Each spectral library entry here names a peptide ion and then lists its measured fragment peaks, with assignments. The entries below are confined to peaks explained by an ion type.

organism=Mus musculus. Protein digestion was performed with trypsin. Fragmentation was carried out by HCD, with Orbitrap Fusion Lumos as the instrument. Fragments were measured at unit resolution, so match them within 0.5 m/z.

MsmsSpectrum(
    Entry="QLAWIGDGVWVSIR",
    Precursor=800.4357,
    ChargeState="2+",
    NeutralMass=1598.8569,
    mz_array=np.array([159.0, 175.1, 214.2, 242.1, 313.2, 375.3, 499.2, 551.5, 594.5, 643.3, 660.4, 759.4, 791.7, 816.5, 817.5, 931.5, 988.6, 1101.6, 1287.7, 1358.8]),
    intensity_array=np.array([56.9, 36.3, 48.3, 58.5, 69.0, 32.8, 26.8, 17.7, 21.6, 20.4, 17.2, 29.8, 52.5, 50.7, 33.8, 20.3, 100.0, 48.6, 17.6, 25.6]),
    annotation=["imm(W)", "y1", "a2", "b2", "b3", "y3", "b4", "y10^2+", "b5-H2O", "y5-NH3", "y5", "y6", "parent-H2O^2+", "y7", "y7 isotope", "y8", "y9", "y10", "y11", "y12"]
)
Estimated confidence: 99%

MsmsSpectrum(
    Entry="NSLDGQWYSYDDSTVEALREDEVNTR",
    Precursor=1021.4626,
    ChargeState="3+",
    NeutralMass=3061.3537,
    mz_array=np.array([136.2, 159.0, 175.1, 202.1, 297.3, 315.2, 413.3, 470.3, 487.3, 598.4, 618.4, 784.4, 801.4, 867.6, 925.2, 1006.8, 1050.2, 1101.4, 1122.8, 1131.7, 1224.8, 1317.2]),
    intensity_array=np.array([18.8, 19.5, 19.2, 22.9, 13.4, 15.1, 10.8, 14.3, 22.6, 13.1, 12.2, 11.5, 15.4, 28.6, 24.4, 24.8, 86.0, 11.6, 15.9, 100.0, 76.2, 36.5]),
    annotation=["imm(Y)", "imm(W)", "y1", "b2", "b3-H2O", "b3", "b4-NH3", "b5-NH3", "b5", "b6-NH3", "y5", "b7-NH3", "b7", "y15^2+", "y16^2+", "y17^2+", "y18^2+", "b19^2+", "y19-H2O^2+", "y9 or y19^2+", "y20^2+", "y22^2+"]
)
Estimated confidence: 99%

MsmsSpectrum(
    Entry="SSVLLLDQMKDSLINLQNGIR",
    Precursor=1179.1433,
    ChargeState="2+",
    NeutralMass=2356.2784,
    mz_array=np.array([175.1, 256.1, 274.2, 345.3, 359.2, 369.3, 387.3, 459.3, 472.4, 482.4, 500.3, 501.3, 587.3, 700.4, 806.7, 814.5, 815.5, 856.5, 873.3, 927.5, 928.6, 929.7, 1040.6, 1042.8, 1127.7, 1128.7, 1170.4, 1230.7, 1242.7, 1243.7, 1370.8, 1371.8, 1501.8, 1502.8, 1613.0, 1629.9, 1630.9, 1745.0, 1745.9]),
    intensity_array=np.array([45.7, 74.7, 100.0, 24.0, 28.4, 34.7, 85.6, 28.5, 27.0, 43.7, 64.6, 22.3, 47.3, 27.3, 21.1, 81.2, 44.8, 21.8, 24.0, 37.8, 23.0, 43.0, 25.5, 44.1, 62.5, 49.6, 73.2, 29.9, 94.4, 46.9, 72.8, 39.7, 47.2, 28.1, 20.5, 28.2, 21.2, 48.6, 23.6]),
    annotation=["y1 or b2", "b3-H2O", "b3", "y3", "a4", "b4-H2O", "b4", "y4", "a5", "b5-H2O", "b5", "b5 isotope", "y5", "y6", "y14-H2O^2+", "y7", "y7 isotope", "b8", "y15^2+", "y8", "y8 isotope", "y16^2+", "y9", "y18^2+", "y10", "y10 isotope", "parent-H2O^2+", "b11", "y11", "y11 isotope", "y12", "y12 isotope", "y13", "y13 isotope", "y14-NH3", "y14", "y14 isotope", "y15", "y15 isotope"]
)
Estimated confidence: 99%

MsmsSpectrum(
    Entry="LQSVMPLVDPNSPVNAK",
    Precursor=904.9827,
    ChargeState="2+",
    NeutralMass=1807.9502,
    mz_array=np.array([129.1, 147.2, 242.2, 311.2, 312.2, 329.2, 332.2, 410.2, 428.4, 528.4, 559.4, 615.4, 625.9, 826.5, 941.6, 1250.7, 1350.7, 1381.8]),
    intensity_array=np.array([65.2, 33.6, 75.4, 48.9, 57.3, 58.5, 22.9, 45.0, 32.5, 27.7, 27.2, 20.5, 24.4, 96.7, 33.8, 100.0, 35.2, 24.1]),
    annotation=["y1-H2O", "y1", "b2", "b3-H2O", "b3-NH3", "b3", "y3", "b4-H2O", "b4", "y5", "b5", "y6", "y12^2+", "y8", "y9", "y12", "a13", "y13"]
)
Estimated confidence: 99%

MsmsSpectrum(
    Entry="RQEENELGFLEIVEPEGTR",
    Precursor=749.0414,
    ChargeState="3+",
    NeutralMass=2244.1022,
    mz_array=np.array([120.2, 129.1, 333.3, 543.5, 552.4, 559.3, 560.3, 657.3, 674.3, 688.4, 689.4, 786.4, 787.4, 788.4, 871.5, 899.4, 900.5, 901.5, 956.4, 957.4, 1029.5, 1030.6, 1103.5, 1104.5, 1142.6, 1216.6, 1345.7]),
    intensity_array=np.array([34.1, 27.2, 18.2, 15.4, 15.1, 98.5, 30.8, 15.9, 14.1, 59.3, 24.0, 26.2, 100.0, 40.7, 16.7, 30.1, 53.4, 30.2, 73.1, 36.1, 48.8, 26.9, 74.0, 33.9, 12.5, 10.8, 38.1]),
    annotation=["imm(F)", "a1", "y3", "b9-H2O^2+", "b9^2+", "y5", "y5 isotope", "b5", "y12^2+", "y6", "y6 isotope", "b6", "y7", "y7 isotope", "a7", "b7", "y8", "y8 isotope", "b8", "b8 isotope", "y9", "y9 isotope", "b9", "b9 isotope", "y10", "b10", "b11"]
)
Estimated confidence: 99%